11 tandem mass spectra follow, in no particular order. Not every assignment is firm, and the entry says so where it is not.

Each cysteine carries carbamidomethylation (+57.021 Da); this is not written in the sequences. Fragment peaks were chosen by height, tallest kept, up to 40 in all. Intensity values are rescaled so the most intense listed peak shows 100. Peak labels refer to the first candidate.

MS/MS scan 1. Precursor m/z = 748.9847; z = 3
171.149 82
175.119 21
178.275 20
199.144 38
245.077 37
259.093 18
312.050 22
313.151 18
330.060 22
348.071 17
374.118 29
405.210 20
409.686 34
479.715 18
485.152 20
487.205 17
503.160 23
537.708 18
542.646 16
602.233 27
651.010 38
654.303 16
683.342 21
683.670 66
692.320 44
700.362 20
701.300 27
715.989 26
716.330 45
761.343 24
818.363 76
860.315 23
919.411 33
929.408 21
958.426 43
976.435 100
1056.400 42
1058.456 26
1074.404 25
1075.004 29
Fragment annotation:
y1 175.12
y3 405.21
y6 692.32
y10 1074.40
y10^2+ 537.71
b2 199.14
b6 701.30
b8 929.41
b9 1058.46
y7-H3PO4 761.34
y8-H3PO4 818.36
y8-H3PO4^2+ 409.69
y9-H3PO4 919.41
y10-H3PO4 976.44
y10-H2O 1056.40
a2 171.15
prec-H3PO4^3+ 716.33
internal-ED 245.08
internal-EE 259.09
internal-EDE 374.12
internal-DEEI 487.21
internal-EDEE 503.16
Best candidate: VVEDEEIDEIGTGS(ph)GTETER (secure, 98%)

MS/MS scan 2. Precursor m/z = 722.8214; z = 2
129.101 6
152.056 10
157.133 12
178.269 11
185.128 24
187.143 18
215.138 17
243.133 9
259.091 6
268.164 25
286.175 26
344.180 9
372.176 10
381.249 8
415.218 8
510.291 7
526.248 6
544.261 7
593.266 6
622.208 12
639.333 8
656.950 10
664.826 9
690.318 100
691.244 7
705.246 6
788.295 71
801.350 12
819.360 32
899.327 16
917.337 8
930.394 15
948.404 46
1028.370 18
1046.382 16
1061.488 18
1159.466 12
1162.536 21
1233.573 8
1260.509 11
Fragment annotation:
y5 691.24
y6 788.30
y7 917.34
y8 1046.38
y9 1159.47
y10 1260.51
b2 185.13
b3 286.18
y5-H3PO4 593.27
y6-H3PO4 690.32
y7-H3PO4 819.36
y7-H2O 899.33
y8-H3PO4 948.40
y8-H2O 1028.37
y9-H3PO4 1061.49
y10-H3PO4 1162.54
y11-H3PO4 1233.57
b3-H2O 268.16
b4-H2O 381.25
b5-H2O 510.29
b6-H2O 639.33
a2 157.13
internal-TL-CO 187.14
internal-TL 215.14
internal-LE 243.13
internal-EE 259.09
internal-TLE 344.18
internal-LEE 372.18
internal-ATLE 415.22
Best candidate: IATLEEPGYES(ph)R (secure, 99%)

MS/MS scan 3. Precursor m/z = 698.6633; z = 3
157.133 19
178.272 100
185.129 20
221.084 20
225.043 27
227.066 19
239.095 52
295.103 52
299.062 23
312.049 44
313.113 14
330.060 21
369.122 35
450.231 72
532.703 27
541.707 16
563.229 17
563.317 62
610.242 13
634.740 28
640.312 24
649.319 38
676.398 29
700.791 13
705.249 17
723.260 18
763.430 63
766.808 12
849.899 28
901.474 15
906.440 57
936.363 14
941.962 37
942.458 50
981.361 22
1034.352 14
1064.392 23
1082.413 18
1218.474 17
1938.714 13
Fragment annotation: none made
Best candidate: no reliable match

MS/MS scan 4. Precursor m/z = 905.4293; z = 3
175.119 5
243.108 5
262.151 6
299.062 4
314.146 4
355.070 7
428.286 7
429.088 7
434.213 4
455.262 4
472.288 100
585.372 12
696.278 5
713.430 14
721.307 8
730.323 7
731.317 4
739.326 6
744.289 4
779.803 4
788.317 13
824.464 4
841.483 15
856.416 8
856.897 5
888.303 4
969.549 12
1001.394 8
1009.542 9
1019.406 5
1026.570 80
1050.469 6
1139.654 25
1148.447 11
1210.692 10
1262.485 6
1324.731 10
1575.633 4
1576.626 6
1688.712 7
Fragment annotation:
y1 175.12
y2 262.15
y4 472.29
y5 585.37
y6 713.43
y7 841.48
y8 969.55
y9 1026.57
y10 1139.65
y11 1210.69
y12 1324.73
b3 434.21
b8 1019.41
b9 1148.45
b10 1262.49
b13 1575.63
b13^2+ 788.32
b14 1688.71
y4-NH3 455.26
y7-NH3 824.46
y9-NH3 1009.54
b6-H3PO4 721.31
b7-H2O 888.30
b9-H3PO4 1050.47
b12-NH3^2+ 744.29
b13-H3PO4^2+ 739.33
b13-NH3^2+ 779.80
internal-NQ 243.11
internal-QNA 314.15
b13 13C 1576.63
Best candidate: YNRS(ph)SMSLENQNAIGQQQIPLSR (uncertain, 50%) / YNRSS(ph)MSLENQNAIGQQQIPLSR (uncertain, 40%) / YNRSSMS(ph)LENQNAIGQQQIPLSR (outside chance, 5%)
The fragments leave the site open.

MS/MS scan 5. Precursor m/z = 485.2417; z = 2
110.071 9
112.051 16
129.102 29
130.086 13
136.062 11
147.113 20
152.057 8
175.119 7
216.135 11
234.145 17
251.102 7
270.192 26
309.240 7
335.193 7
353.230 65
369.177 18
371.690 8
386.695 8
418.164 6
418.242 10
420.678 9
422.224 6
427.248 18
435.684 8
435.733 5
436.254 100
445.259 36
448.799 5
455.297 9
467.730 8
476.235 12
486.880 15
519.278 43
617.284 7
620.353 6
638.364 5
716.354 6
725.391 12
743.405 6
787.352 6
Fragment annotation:
y1 147.11
y2 234.15
y3 335.19
y4 422.22
y5 519.28
b2 270.19
y1-H2O 129.10
y1-NH3 130.09
y2-H2O 216.14
b3-H3PO4 353.23
b5-H2O 617.28
b6-H3PO4 638.36
b7-H3PO4 725.39
prec-H3PO4^2+ 436.25
prec-H2O^2+ 476.24
Best candidate: RLT(ph)PSTSK (secure, 99%)

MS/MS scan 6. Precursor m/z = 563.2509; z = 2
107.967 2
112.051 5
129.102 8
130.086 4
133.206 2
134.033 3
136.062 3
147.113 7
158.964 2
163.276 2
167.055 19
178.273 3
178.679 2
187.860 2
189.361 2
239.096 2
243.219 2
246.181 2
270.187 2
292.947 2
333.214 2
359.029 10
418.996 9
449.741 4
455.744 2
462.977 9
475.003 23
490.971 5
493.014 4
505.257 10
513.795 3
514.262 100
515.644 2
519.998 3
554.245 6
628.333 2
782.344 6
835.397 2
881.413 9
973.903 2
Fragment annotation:
y1 147.11
y2 246.18
y3 333.21
y1-H2O 129.10
y1-NH3 130.09
y6-H3PO4 628.33
y8-H3PO4^2+ 449.74
b7-H3PO4 782.34
b8-H3PO4 881.41
prec-H3PO4^2+ 514.26
prec-H2O^2+ 554.25
Best candidate: ERNPS(ph)ESVK (probable, 90%) / ERNPSES(ph)VK (outside chance, 10%)
The fragments leave the site open.

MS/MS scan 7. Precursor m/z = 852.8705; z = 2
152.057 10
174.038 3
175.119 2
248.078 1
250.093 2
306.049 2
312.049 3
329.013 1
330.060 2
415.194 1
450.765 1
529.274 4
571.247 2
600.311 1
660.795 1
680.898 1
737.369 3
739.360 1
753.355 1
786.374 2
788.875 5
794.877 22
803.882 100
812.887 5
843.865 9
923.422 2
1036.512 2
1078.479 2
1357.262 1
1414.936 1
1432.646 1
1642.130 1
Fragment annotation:
y1 175.12
y5 529.27
y6 600.31
y7 737.37
y10 1036.51
b3 415.19
y14-H3PO4^2+ 739.36
b5-H3PO4 571.25
b14-H3PO4 1432.65
prec-H3PO4^2+ 803.88
prec-H2O^2+ 843.87
Best candidate: ERESS(ph)IGEHAPGAER (uncertain, 50%) / ERES(ph)SIGEHAPGAER (uncertain, 50%)
The fragments leave the site open.

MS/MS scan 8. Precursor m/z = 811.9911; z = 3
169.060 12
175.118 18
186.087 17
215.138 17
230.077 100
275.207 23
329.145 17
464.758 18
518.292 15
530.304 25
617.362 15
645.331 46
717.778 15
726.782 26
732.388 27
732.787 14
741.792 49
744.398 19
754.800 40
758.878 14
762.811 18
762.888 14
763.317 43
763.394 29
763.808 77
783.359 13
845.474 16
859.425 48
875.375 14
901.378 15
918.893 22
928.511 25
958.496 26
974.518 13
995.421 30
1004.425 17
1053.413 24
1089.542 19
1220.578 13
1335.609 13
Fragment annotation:
y2 275.21
y4 518.29
y5 617.36
y6 732.39
y7 845.47
y8 974.52
y9 1089.54
y10 1220.58
y11 1335.61
y13^2+ 783.36
y18^2+ 1053.41
b2 230.08
b3 329.15
y15-H3PO4^2+ 875.38
y16-H3PO4^2+ 918.89
y18-H3PO4^2+ 1004.43
Best candidate: DNVGNSS(ph)DTEDMDEIDVQDKK (favoured, 80%) / DNVGNS(ph)SDTEDMDEIDVQDKK (outside chance, 15%)
The fragments leave the site open.

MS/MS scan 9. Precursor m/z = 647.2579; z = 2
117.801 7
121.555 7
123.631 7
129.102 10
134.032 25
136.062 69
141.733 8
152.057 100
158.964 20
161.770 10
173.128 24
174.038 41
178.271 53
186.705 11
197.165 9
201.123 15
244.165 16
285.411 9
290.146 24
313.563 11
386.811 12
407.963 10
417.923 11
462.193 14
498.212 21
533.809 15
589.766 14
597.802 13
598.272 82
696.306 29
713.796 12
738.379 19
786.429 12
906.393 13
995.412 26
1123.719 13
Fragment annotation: none made
Best candidate: no peptide assigned

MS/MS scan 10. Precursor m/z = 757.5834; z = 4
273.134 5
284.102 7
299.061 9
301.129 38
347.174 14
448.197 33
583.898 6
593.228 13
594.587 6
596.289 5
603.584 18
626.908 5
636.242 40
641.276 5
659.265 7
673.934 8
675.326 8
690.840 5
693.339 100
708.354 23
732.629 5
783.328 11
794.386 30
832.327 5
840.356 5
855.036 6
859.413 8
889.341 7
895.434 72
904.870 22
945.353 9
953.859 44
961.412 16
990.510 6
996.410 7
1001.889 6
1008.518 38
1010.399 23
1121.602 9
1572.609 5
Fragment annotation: none made
Best candidate: no reliable match

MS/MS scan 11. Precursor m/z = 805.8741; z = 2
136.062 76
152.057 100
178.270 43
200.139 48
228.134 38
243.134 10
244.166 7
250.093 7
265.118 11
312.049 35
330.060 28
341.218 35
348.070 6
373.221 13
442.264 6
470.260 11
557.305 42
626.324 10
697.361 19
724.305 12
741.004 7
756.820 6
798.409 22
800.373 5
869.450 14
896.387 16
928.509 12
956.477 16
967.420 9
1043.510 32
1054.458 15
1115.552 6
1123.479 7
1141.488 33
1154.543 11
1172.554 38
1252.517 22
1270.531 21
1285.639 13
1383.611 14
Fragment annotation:
y3 373.22
y6 724.31
y8 896.39
y9 967.42
y11 1141.49
y12 1270.53
y13 1383.61
b2 228.13
b3 341.22
b4 470.26
b10 1054.46
y11-H3PO4 1043.51
y11-H2O 1123.48
y12-H3PO4 1172.55
y12-H2O 1252.52
y13-H3PO4 1285.64
b8-H2O 798.41
b10-H3PO4 956.48
a2 200.14
a4 442.26
internal-LE 243.13
Best candidate: NLLESSATAS(ph)PSPTR (secure, 98%)

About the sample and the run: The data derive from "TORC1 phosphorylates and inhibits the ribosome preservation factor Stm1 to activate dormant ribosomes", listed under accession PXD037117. The study covers Saccharomyces cerevisiae and Homo sapiens. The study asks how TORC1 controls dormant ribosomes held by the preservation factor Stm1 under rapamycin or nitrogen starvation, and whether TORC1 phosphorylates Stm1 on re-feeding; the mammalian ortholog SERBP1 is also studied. Measurements were performed with Orbitrap Fusion Lumos as the instrument.